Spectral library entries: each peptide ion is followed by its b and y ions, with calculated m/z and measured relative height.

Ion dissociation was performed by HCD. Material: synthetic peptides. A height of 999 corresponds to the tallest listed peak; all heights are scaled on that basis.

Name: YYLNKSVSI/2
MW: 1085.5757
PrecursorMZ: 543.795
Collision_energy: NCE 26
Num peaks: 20
132.102 148 y1+
219.134 416 y2+
318.202 9 y3+
327.134 490 b2+
380.732 21 y7++
385.198 8 b6++
405.234 6 y4+
434.732 8 b7++
440.218 51 b3+
462.263 24 y8++
478.248 37 b8++
533.329 80 y5+
554.261 23 b4+
647.372 325 y6+
682.356 24 b5+
760.456 999 y7+
769.388 60 b6+
868.456 178 b7+
923.520 209 y8+
955.488 131 b8+

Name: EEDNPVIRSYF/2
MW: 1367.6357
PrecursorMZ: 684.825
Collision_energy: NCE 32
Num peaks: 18
166.086 133 y1+
259.092 80 b2+
329.150 40 y2+
374.119 32 b3+
416.182 8 y3+
441.248 124 y7++
488.162 30 b4+
572.283 378 y4+
585.215 18 b5+
685.367 458 y5+
784.435 199 y6+
881.488 999 y7+
953.469 28 b8+
995.531 157 y8+
1040.501 31 b9+
1110.558 154 y9+
1203.564 14 b10+
1239.600 9 y10+

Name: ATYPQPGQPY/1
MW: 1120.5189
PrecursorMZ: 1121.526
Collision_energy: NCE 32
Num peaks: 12
182.081 110 y1+
279.134 706 y2+
336.155 29 b3+
407.193 42 y3+
433.208 34 b4+
464.214 16 y4+
561.267 999 y5+
689.325 18 y6+
715.341 35 b7+
786.378 182 y7+
843.400 76 b8+
949.441 38 y8+

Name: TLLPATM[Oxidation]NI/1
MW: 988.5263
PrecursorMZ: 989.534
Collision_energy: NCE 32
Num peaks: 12
215.139 330 b2+
246.145 84 y2+
328.223 75 b3+
393.180 165 y3+
425.276 22 b4+
494.228 189 y4+
496.313 29 b5+
565.265 25 y5+
597.361 20 b6+
662.318 999 y6+
744.396 13 b7+
775.402 113 y7+

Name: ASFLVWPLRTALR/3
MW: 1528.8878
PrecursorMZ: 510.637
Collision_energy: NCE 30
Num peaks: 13
159.076 62 b2+
175.119 62 y1+
306.145 66 b3+
308.698 5 y5++
413.767 156 y7++
419.229 27 b4+
506.806 518 y8++
518.297 6 b5+
556.340 999 y9++
612.882 735 y10++
686.417 473 y11++
729.933 131 y12++
826.526 11 y7+

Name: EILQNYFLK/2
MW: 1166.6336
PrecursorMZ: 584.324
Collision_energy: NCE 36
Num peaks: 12
147.113 665 y1+
243.134 527 b2+
260.197 685 y2+
406.719 10 y6++
407.265 764 y3+
463.261 25 y7++
570.329 494 y4+
684.372 999 y5+
761.383 8 b6+
812.430 725 y6+
925.514 815 y7+
1038.598 11 y8+

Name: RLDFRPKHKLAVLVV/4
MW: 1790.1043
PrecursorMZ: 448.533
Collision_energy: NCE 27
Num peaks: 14
118.086 254 y1+
217.155 54 y2+
344.698 17 b5++
385.219 268 b3+
454.942 26 b11+++
457.272 18 b7++
487.965 246 b12+++
525.660 999 b13+++
558.682 416 b14+++
589.849 9 b9++
646.391 38 b10++
681.909 58 b11++
731.444 131 b12++
787.986 70 b13++

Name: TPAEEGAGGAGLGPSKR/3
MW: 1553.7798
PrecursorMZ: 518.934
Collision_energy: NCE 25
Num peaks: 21
175.119 53 y1+
199.108 240 b2+
270.145 136 b3+
272.664 199 y5++
329.206 57 y6++
357.716 181 y7++
393.235 32 y8++
399.187 97 b4+
421.746 59 y9++
450.257 94 y10++
485.775 60 y11++
487.299 173 y4+
514.286 340 y12++
528.230 108 b5+
544.320 437 y5+
578.807 463 y13++
643.328 479 y14++
678.847 999 y15++
714.426 71 y7+
727.373 247 y16++
898.390 169 b11+

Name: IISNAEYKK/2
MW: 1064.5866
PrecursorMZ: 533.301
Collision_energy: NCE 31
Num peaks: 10
147.113 138 y1+
227.175 146 b2+
275.208 44 y2+
420.217 59 y7++
438.271 41 y3+
476.759 68 y8++
638.351 27 y5+
752.394 79 y6+
839.426 999 y7+
952.510 162 y8+

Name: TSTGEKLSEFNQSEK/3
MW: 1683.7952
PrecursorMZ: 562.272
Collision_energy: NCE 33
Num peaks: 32
147.113 245 y1+
189.087 679 b2+
276.155 107 y2+
303.148 10 y5++
347.156 13 b4+
359.193 10 b7++
363.187 328 y3+
376.682 55 y6++
476.199 25 b5+
484.720 12 y8++
491.246 185 y4+
541.262 11 y9++
597.786 12 b11++
604.294 25 b6+
605.289 692 y5+
661.815 16 b12++
669.830 77 y11++
698.341 450 y12++
705.331 356 b13++
717.378 56 b7+
748.865 999 y13++
752.357 512 y6+
769.852 10 b14++
792.381 485 y14++
804.410 29 b8+
881.400 236 y7+
933.452 64 b9+
968.432 808 y8+
1081.516 484 y9+
1209.611 64 y10+
1338.654 13 y11+
1395.675 10 y12+

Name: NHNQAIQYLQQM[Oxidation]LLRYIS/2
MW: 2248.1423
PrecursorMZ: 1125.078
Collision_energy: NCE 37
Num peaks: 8
110.071 200 H immonium
252.109 999 b2+
366.152 274 b3+
494.211 265 b4+
538.298 120 y4+
565.248 222 b5+
678.332 127 b6+
764.466 52 y6+